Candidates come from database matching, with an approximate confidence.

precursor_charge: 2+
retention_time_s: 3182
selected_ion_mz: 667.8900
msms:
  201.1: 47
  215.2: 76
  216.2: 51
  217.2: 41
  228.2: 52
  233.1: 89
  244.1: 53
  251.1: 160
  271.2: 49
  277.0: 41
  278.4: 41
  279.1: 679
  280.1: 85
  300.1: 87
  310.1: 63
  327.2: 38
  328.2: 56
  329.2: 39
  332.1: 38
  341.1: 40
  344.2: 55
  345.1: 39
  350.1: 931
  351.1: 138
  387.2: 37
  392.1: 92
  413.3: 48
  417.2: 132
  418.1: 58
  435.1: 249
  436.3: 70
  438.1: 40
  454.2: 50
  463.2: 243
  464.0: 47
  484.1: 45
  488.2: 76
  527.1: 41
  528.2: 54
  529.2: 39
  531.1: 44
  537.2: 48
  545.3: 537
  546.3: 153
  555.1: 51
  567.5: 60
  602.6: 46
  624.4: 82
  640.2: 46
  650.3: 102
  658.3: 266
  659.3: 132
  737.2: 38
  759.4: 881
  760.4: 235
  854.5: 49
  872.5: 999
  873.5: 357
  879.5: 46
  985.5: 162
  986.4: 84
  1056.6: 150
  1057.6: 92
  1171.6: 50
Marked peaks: y8 872.5; b3 350.1; y7 759.4; b2 279.1; y5 545.3; y8+i 873.5; y6 658.3; a4 435.1; b4 463.2; y7+i 760.4; y9 985.5; a2 251.1; y5+i 546.3; y10 1056.6; b3+i 351.1; y10+i 1057.6; y9+i 986.4; y4 488.2; y5-NH3 528.2; y11 1171.6; y8-H2O 854.5; b4+i 464.0; b3-H2O 332.1; y3 387.2
Best candidate: YDAIITLGTVIR (confidence 0.99)
PTMs: none
Elemental formula: C61H103N15O18
Monoisotopic mass: 1333.7606 Da
Precursor mass error: +3.7 ppm
Share of listed intensity explained: 74%
Backbone bonds with an ion: 9 of 11
Source protein: 6,7-dimethyl-8-ribityllumazine synthase (ribH, P11998)
Protein positions: 72-83
Organism: Bacillus subtilis
Precursor neutral mass: 1333.765 Da
Order taken from the database: V10-R12

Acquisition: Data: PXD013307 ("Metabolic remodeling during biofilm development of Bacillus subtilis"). The origin of the sample is Bacillus subtilis subsp. subtilis NCIB 3610 = ATCC 6051 = DSM 10. Experimental condition: strain: NCIB 3610; material: pellicle biofilm cells; time: 28 h. The protease here was trypsin. Precursor fragmentation: HCD. Fragments were measured at unit resolution, so match them within 0.5 m/z.